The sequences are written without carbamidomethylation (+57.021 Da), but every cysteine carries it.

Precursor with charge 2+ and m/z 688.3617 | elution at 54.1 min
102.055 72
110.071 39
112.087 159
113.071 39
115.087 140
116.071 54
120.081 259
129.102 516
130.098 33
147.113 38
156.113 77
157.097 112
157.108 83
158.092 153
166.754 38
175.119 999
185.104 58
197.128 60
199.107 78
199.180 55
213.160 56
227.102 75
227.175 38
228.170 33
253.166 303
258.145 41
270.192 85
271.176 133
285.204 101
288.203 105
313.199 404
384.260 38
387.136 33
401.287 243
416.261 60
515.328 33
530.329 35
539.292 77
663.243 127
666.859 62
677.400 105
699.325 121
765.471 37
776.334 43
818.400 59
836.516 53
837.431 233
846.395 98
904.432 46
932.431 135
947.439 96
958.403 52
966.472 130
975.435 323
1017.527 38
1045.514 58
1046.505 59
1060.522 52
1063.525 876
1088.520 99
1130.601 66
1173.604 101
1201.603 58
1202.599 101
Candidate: (carb)-IRPECFELLR
ID confidence: very strong, 99%
Alternative assignments: none in contention
Modifications: carbamylation on the N-terminus | Formula: C60H98N18O17S | Monoisotopic mass: 1374.7078 Da | Share of listed intensity explained: 81% | Protein match: Ribosomal protein S6 kinase beta-1 (RPS6KB1, P23443) | Species: Homo sapiens | Order taken from the database: none
Explained peaks:
Imm-E	102.06
Imm-R-NH3	112.09
Imm-F	120.08
a(1)	129.10
b(1)	157.10
y(1)-H2O	157.11
y(1)-NH3	158.09
y(1)	175.12
int. PE-CO	199.11
int. LL-CO	199.18
int. PE	227.10
int. LL	227.18
y(2)-H2O	270.19
y(2)-NH3	271.18
a(2)	285.20
y(2)	288.20
b(2)	313.20
y(3)-NH3	384.26
int. PEC	387.14
y(3)	401.29
y(4)	530.33
b(4)	539.29
int. PECFE	663.24
y(5)	677.40
b(5)	699.33
int. PECFEL	776.33
a(6)	818.40
y(6)	837.43
b(6)	846.40
a(7)	947.44
b(7)-NH3	958.40
y(7)	966.47
b(7)	975.44
y(8)-H2O	1045.51
y(8)-NH3	1046.51
a(8)	1060.52
y(8)	1063.53
b(8)	1088.52
a(9)	1173.60
b(9)	1201.60
y(9)-NH3	1202.60

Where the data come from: Species: Homo sapiens. Experimental condition: clinical group: histologically normal; time: adult; material: CD4+ T cells; extract: basic reversed-phase peptide fractionation; method: basic reversed-phase fractionation, LTQ Orbitrap Velos; fraction: 19. The digesting enzyme was trypsin. Spectra were acquired by HCD fragmentation.